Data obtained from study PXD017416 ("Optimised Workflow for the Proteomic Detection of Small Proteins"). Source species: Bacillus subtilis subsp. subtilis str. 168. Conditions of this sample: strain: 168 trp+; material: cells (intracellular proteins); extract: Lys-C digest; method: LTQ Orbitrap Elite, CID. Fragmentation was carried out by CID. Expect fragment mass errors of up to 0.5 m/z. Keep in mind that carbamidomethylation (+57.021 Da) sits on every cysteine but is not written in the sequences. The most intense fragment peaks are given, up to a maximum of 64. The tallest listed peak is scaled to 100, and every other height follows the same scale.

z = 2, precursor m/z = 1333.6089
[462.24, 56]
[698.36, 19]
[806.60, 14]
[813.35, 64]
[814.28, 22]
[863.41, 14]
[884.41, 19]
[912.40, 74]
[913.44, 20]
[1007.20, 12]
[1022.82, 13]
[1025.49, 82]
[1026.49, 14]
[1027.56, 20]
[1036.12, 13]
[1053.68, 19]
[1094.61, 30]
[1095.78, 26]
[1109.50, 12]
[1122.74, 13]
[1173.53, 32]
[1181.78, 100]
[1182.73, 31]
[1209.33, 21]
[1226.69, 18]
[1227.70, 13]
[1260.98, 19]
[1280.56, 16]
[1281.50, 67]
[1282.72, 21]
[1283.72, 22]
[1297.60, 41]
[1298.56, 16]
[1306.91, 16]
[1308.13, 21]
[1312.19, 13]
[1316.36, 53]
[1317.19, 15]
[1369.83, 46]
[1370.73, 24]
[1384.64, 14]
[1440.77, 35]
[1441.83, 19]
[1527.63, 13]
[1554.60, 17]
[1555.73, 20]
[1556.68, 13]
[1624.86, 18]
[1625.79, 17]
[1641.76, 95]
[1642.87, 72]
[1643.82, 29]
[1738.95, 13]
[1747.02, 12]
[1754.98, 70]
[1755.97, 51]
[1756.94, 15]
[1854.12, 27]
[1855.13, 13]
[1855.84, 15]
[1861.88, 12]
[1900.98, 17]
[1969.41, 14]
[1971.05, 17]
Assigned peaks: y_4 = 462.24 | y_7 +CLA = 806.60 | y_10 +TTN = 1122.74 | y_12 +SC = 1369.83 | y_13 +A = 1440.77 | y_14 +N = 1554.60 | y_15 +S = 1641.76 | y_16 +I = 1754.98 | y_17 +V = 1854.12 | y_19^2 +HD = 1053.68 | y_22^2 +AAN = 1181.78 | b_6 = 698.36 | b_7 +D = 813.35 | b_8 +V = 912.40 | b_9 +I = 1025.49 | b_11 +SN = 1226.69 | b_12 +A = 1297.60 | b_13 +S = 1384.64 | b_10-H2O = 1094.61 | b_12-NH3 = 1280.56 | b_14-NH3 = 1527.63 | a_8 = 884.41 | b_7 iso1 = 814.28 | b_8 iso1 = 913.44 | b_9 iso1 = 1026.49 | b_10-H2O iso1 = 1095.78 | b_11 iso1 = 1227.70 | b_12 iso1 = 1298.56 | y_12 iso1 = 1370.73 | y_13 iso1 = 1441.83 | y_14 iso1 = 1555.73 | y_15 iso1 = 1642.87 | y_16 iso1 = 1755.97 | y_17 iso1 = 1855.13
Possible peptides:
1) [Delta:H(2)C(2)]-YDAANHDVISNASCTTNCLAPFAK | likely